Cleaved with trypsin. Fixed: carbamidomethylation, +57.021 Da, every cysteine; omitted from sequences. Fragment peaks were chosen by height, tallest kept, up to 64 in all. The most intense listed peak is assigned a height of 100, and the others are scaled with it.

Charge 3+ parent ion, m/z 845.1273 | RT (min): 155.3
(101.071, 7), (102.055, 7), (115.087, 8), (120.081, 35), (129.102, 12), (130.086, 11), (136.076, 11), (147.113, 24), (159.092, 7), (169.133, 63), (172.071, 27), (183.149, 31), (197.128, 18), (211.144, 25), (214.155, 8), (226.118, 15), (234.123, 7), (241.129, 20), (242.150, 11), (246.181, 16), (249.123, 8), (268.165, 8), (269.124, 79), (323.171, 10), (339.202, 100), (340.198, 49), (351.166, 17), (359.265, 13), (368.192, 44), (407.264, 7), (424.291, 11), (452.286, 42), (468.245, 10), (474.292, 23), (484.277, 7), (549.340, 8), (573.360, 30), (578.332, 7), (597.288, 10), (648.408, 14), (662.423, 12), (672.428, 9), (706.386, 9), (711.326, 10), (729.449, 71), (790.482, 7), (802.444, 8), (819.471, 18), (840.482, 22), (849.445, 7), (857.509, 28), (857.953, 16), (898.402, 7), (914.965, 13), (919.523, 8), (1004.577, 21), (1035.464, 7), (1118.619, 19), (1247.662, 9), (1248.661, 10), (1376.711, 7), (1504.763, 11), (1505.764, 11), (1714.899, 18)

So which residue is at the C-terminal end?
K = lysine.

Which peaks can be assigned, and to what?
y1 +K = 147.113 | y2 +V = 246.181 | y3 +L = 359.265 | y4 +D = 474.292 | y5 +V = 573.360 | y6 +V = 672.428 | y7 +G = 729.449 | y8 +Q = 857.509 | y9 +F = 1004.577 | y10 +N = 1118.619 | y11 +E = 1247.662 | y12 +E = 1376.711 | y14 +GA = 1504.763 | y16 +PI = 1714.899 | y16²⁺ = 857.953 | b2 +GN = 172.071 | b3 +P = 269.124 | b4 +V = 368.192 | b6 +PI = 578.332 | b7 +Q = 706.386 | b8 +L = 819.471 | y1-H2O = 129.102 | y1-NH3 = 130.086 | y8-NH3 = 840.482 | y16-NH3²⁺ = 849.445 | b4-NH3 = 351.166 | b8-NH3 = 802.444 | a3 = 241.129 | a4 = 340.198 | internal PV-CO = 169.133 | internal PI-CO = 183.149 | internal PV = 197.128 | internal PI = 211.144 | internal IQ-CO = 214.155 | internal IQ = 242.150 | internal PIG = 268.165 | internal PIQ = 339.202 | internal PVPI = 407.264 | internal PIQL = 452.286 | internal PIGAE = 468.245 | internal PIQLP = 549.340 | internal PIGAEE = 597.288 | internal PVPIQL = 648.408 | internal PIQLPI = 662.423 | imm(Q) = 101.071 | imm(E) = 102.055 | imm(F) = 120.081 | y11 isotope = 1248.661 | y14 isotope = 1505.764

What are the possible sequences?
GNPVPIQLPIGAEENFQGVVDLVK
Confidence: confident
Runners-up: none